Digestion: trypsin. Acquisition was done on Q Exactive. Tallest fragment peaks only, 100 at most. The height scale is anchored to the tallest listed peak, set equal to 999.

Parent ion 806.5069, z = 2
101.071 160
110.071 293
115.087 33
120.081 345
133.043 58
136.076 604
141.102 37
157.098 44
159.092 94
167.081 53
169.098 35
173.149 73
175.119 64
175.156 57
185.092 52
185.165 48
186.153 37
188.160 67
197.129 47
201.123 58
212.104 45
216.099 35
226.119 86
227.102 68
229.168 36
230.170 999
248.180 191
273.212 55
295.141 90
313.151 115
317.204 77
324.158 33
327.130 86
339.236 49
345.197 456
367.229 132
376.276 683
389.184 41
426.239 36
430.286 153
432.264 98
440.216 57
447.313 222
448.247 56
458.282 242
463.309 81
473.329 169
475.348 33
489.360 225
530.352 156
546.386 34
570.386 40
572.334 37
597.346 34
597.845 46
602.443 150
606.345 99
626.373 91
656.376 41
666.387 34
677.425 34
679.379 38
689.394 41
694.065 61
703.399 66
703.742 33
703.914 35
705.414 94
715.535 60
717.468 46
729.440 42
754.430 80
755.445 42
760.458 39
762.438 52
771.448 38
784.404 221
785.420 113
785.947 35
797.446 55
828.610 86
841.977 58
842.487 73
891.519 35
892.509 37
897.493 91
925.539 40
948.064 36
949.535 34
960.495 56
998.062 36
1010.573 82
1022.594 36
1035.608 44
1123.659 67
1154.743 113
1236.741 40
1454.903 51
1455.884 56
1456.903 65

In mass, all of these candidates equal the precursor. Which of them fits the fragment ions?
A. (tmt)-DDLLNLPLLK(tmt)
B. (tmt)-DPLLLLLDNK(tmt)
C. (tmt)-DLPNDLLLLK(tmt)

The peptide is (tmt)-DLPNDLLLLK(tmt) (C). Count of matched b and y ions: 7 for A, 3 for B and 13 for C.

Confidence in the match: 99%
Fragment ions: 376.28: y1, 489.36: y2, 602.44: y3, 715.54: y4, 828.61: y5, 1154.74: y8, 345.20: b1, 458.28: b2, 784.40: b5, 897.49: b6, 1010.57: b7, 1123.66: b8, 1236.74: b9, 317.20: a1, 430.29: a2, 327.13: int PND, 440.22: int LPND, 666.39: int PNDLLL, 230.17: tag ion